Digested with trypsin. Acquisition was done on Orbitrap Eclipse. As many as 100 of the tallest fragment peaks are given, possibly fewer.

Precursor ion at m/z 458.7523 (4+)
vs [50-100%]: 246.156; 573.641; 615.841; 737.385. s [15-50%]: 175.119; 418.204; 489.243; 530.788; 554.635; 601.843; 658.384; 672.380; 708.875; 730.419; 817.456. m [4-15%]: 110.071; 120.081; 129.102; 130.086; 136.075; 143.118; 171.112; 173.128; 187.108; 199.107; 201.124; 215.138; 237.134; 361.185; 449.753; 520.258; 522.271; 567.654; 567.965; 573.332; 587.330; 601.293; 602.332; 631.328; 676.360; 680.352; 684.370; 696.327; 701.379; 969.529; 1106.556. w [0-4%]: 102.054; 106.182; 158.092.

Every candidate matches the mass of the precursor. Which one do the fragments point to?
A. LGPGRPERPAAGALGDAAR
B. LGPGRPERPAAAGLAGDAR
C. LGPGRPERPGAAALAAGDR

B = LGPGRPERPAAAGLAGDAR. Matched b and y fragment ions: 11 for A, 14 for B and 11 for C.

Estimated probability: 99%
Peak annotations:
- immonium E, 102.054
- a2+, 143.118
- y1-NH3+, 158.092
- b2+, 171.112
- y1+, 175.119
- y2+, 246.156
- y3+, 361.185
- y4+, 418.204
- y5+, 489.243
- y17+++, 554.635
- y18+++, 573.641
- b12++, 587.330
- y6+, 602.332
- b13++, 615.841
- b14++, 672.380
- y14++, 676.360
- y11+, 969.529